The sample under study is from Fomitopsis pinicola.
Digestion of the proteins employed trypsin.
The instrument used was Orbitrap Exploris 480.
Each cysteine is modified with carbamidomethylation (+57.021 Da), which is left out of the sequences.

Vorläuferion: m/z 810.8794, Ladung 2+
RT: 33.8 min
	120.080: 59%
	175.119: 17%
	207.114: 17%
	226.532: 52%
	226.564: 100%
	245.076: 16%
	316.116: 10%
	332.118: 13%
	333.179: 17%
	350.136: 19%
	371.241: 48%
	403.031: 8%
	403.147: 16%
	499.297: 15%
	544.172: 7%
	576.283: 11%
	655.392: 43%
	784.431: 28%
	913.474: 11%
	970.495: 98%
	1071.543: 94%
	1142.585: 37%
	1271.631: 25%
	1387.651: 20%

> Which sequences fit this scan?
  FSDEATGEEGVQPVR 99%

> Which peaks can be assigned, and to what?
175.119 -> y1 +R | 371.241 -> y3 +PV | 499.297 -> y4 +Q | 655.392 -> y6 +GV | 784.431 -> y7 +E | 913.474 -> y8 +E | 970.495 -> y9 +G | 1071.543 -> y10 +T | 1142.585 -> y11 +A | 1271.631 -> y12 +E | 350.136 -> b3 +FSD | 207.114 -> a2 | 245.076 -> internal-DE | 316.116 -> internal-DEA | 403.147 -> internal-SDEA | 120.080 -> F immonium